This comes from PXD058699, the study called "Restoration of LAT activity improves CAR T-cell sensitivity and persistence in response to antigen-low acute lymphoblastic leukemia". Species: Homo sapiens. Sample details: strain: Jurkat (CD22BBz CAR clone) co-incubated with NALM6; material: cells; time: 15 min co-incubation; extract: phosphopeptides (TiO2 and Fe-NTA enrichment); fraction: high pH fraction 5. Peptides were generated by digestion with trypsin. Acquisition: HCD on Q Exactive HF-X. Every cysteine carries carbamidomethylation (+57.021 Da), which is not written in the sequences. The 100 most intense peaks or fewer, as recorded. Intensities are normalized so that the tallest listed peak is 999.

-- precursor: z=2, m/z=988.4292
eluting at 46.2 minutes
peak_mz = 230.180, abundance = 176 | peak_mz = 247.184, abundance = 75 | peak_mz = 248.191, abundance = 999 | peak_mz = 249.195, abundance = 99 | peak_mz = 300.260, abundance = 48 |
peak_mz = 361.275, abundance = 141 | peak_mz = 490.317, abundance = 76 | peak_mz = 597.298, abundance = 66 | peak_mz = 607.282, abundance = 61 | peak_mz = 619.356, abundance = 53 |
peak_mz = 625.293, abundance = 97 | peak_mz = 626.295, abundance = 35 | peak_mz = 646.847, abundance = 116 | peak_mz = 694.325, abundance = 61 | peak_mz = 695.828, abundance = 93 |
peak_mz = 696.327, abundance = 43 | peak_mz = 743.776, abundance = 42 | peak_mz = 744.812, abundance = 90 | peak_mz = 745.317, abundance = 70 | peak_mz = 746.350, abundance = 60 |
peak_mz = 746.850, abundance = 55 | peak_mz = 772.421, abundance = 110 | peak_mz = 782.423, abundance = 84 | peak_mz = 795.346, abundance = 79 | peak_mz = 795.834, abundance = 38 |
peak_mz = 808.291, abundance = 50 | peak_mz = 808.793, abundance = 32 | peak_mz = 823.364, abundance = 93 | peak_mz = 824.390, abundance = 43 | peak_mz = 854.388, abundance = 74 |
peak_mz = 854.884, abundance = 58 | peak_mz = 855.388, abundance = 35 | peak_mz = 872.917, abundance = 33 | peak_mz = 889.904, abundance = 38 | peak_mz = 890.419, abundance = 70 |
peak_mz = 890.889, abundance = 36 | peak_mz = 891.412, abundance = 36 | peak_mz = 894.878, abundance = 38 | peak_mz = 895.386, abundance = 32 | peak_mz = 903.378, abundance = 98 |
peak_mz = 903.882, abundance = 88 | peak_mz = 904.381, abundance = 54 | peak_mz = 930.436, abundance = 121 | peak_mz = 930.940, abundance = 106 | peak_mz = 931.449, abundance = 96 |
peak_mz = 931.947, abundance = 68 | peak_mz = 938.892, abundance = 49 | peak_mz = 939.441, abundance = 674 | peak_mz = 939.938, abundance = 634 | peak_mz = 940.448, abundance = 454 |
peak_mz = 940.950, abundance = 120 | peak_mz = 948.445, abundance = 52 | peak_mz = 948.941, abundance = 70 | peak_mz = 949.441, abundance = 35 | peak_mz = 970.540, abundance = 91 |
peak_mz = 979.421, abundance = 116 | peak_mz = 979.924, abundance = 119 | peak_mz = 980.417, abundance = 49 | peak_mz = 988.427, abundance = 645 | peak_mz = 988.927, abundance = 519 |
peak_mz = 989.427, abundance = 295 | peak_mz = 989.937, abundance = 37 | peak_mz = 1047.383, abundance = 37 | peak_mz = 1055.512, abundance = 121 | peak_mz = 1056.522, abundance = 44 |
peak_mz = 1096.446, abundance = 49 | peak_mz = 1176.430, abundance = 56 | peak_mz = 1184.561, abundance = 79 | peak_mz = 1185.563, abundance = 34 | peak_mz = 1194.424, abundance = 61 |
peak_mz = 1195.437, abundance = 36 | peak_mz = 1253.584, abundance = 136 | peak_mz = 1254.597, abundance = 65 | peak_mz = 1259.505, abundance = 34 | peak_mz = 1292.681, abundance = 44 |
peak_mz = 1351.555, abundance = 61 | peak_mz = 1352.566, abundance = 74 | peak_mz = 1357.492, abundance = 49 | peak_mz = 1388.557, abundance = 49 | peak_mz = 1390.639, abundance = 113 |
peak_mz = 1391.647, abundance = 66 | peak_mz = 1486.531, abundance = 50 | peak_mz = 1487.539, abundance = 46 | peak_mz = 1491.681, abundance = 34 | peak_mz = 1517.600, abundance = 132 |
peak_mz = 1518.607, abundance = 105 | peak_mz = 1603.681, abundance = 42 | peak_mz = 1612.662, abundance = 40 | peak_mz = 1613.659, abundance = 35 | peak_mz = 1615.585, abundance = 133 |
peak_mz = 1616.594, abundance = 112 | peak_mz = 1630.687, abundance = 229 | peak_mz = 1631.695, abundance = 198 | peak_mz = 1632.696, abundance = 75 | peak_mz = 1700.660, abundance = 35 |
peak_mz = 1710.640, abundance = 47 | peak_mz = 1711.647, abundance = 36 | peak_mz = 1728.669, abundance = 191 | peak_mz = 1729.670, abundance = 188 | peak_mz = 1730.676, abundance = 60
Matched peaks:
y2 248.191
y3 361.275
y4 490.317
y5 619.356
y6 782.423
y9 1055.512
y10 1184.561
y11 1351.555
y12(2+) 744.812
y13(2+) 795.346
y15(2+) 903.378
y16(2+) 938.892
b6 625.293
b11 1194.424
b12 1357.492
b13 1486.531
b13(2+) 743.776
b14 1615.585
b14(2+) 808.291
b15 1728.669
y2-H2O 230.180
y11-H3PO4 1253.584
y12-H3PO4 1390.639
y12-H3PO4(2+) 695.828
y13-H3PO4 1491.681
y13-H3PO4(2+) 746.350
y15-H3PO4(2+) 854.388
y16-H3PO4(2+) 889.904
b6-H2O 607.282
b7-H3PO4 694.325
b8-H3PO4 823.364
b10-H2O 1047.383
b11-H3PO4 1096.446
b11-H2O 1176.430
b12-H3PO4 1259.505
b13-H3PO4 1388.557
b14-H3PO4 1517.600
b15-H3PO4 1630.687
b15-H2O 1710.640
a6 597.298
a15 1700.660
p-H3PO4(2+) 939.441
p-H2O(2+) 979.421
p(2+) 988.427
y2 iso1 249.195
b6 iso1 626.295
y12-H3PO4(2+) iso1 696.327
y12(2+) iso1 745.317
y13-H3PO4(2+) iso1 746.850
b14(2+) iso1 808.793
y15-H3PO4(2+) iso1 854.884
y15-H3PO4(2+) iso2 855.388
y15(2+) iso1 903.882
y15(2+) iso2 904.381
p-H3PO4(2+) iso1 939.938
p-H3PO4(2+) iso2 940.448
p-H3PO4(2+) iso3 940.950
p-H2O(2+) iso1 979.924
p-H2O(2+) iso2 980.417
p(2+) iso1 988.927
p(2+) iso2 989.427
y9 iso1 1056.522
y10 iso1 1185.563
b11 iso1 1195.437
y11-H3PO4 iso1 1254.597
y11 iso1 1352.566
y12-H3PO4 iso1 1391.647
b13 iso1 1487.539
b14-H3PO4 iso1 1518.607
b14 iso1 1616.594
b15-H3PO4 iso1 1631.695
b15-H3PO4 iso2 1632.696
b15-H2O iso1 1711.647
b15 iso1 1729.670
b15 iso2 1730.676
Peptide call: VASETHS(+79.97)EGSEYEELPK(+4.03)
Estimated confidence: 99%
Close rivals: none found
Elemental formula: C80H119[2H]4N20O36P
Backbone bonds with an ion: 12 of 16
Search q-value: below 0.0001
From protein: Protein PRRC2B (PRRC2B, Q5JSZ5)
Location: 1130-1146
Species: Homo sapiens
Neutral mass: 1974.844 Da